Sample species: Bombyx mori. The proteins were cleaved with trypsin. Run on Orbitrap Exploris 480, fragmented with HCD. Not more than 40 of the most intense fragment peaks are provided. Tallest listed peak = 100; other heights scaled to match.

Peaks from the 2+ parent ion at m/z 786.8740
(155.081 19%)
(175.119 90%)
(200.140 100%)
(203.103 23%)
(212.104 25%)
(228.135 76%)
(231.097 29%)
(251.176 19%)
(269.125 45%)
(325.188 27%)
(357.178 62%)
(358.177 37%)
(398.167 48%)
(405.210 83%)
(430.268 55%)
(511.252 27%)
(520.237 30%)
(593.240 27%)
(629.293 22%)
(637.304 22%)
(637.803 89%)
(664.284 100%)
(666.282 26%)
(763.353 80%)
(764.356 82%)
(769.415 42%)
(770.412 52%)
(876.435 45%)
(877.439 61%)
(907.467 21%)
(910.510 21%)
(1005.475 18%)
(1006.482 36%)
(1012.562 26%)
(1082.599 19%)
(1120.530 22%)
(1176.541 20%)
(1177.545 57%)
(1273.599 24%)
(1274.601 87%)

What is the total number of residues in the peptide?
Its length is 15 residues.

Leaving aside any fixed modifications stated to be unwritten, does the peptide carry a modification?
Yes, the peptide carries carbamidomethylation on C11.

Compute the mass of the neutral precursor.
The expression (m/z − 1.00728) × 2 evaluates to 1571.733 Da.

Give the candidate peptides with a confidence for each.
ADLPGNELVAC(cam)NSGR - confident, 99%

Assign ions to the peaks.
175.12 y1
269.13 internal PGN
357.18 internal NEL
398.17 internal PGNE
511.25 internal PGNEL
593.24 y5
637.30 y12 2+
664.28 y6
763.35 y7
876.44 y8
1005.48 y9
1176.54 y11
1273.60 y12